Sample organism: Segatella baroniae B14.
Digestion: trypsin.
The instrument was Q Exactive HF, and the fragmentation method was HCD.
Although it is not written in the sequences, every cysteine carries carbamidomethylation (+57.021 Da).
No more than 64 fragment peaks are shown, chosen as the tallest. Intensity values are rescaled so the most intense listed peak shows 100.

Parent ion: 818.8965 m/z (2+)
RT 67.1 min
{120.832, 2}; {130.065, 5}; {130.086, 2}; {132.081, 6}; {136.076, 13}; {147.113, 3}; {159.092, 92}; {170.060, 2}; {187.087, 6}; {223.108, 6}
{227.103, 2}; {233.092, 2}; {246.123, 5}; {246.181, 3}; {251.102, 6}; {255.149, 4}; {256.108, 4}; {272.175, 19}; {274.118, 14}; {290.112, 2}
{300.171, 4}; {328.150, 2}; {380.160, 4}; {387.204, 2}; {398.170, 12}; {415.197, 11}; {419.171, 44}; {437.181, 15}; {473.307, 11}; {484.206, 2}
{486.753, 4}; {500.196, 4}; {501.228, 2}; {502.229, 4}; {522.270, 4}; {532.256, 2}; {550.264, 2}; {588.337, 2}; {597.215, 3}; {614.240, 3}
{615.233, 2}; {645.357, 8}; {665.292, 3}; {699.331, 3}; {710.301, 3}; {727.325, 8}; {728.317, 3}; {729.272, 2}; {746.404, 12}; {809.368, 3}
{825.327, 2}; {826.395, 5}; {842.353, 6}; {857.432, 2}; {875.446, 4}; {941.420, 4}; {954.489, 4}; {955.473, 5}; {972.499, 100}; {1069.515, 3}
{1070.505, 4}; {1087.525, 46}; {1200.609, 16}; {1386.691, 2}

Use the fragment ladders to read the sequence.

At charge 2+, a precursor m/z of 818.8965 gives a neutral mass of 1635.778 Da.

Reading from the C-terminal end, the y series starts at water plus a proton (19.018):
y1 147.113: +128.095 = K
y2 246.181: +99.068 = V
y4 473.307: +227.126 = maybe A + R, or L/I + N, or Q + V; order not shown
y5 588.337: +115.030 = D
y6 645.357: +57.020 = G
y7 746.404: +101.047 = T
y8 875.446: +129.042 = E
y9 972.499: +97.053 = P
y10 1087.525: +115.026 = D
y11 1200.609: +113.084 = L/I
y12 1386.691: +186.082 = W
Difference between MH+ and the last y ion: 250.09 = maybe S + Y; order not shown

b series, read from the N-terminus, starting from a proton (1.007):
b2 251.102: +250.095 = maybe S + Y; order not shown
b3 437.181: +186.079 = W
b4 550.264: +113.083 = L/I
b5 665.292: +115.028 = D

These steps get as far as [250.095 Da]WLDPETGD[227.126 Da]VK, leaving the gaps open. Each L may be isoleucine.

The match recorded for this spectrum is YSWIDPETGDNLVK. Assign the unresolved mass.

The gap of 250.095 is YS, calculated 250.095.
The gap of 227.126 is NL, calculated 227.127.
The whole peptide comes to 1635.778 Da, against 1635.778 measured.

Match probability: 99%
Annotation:
130.086 y1-NH3
136.076 Imm-Y
147.113 y1
159.092 Imm-W
223.108 a2
227.103 internal-PE
233.092 b2-H2O
246.123 internal-SW-CO
246.181 y2
251.102 b2
256.108 internal-SW-H2O
272.175 internal-WI-CO
274.118 internal-SW
300.171 internal-WI
328.150 internal-PET
387.204 internal-SWI
415.197 internal-WID
419.171 b3-H2O
437.181 b3
473.307 y4
486.753 y9^2
500.196 internal-PETGD
502.229 internal-SWID
522.270 a4
532.256 b4-H2O
550.264 b4
588.337 y5
614.240 internal-PETGDN
645.357 y6
665.292 b5
746.404 y7
857.432 y8-H2O
875.446 y8
954.489 y9-H2O
955.473 y9-NH3
972.499 y9
1069.515 y10-H2O
1070.505 y10-NH3
1087.525 y10
1200.609 y11
1386.691 y12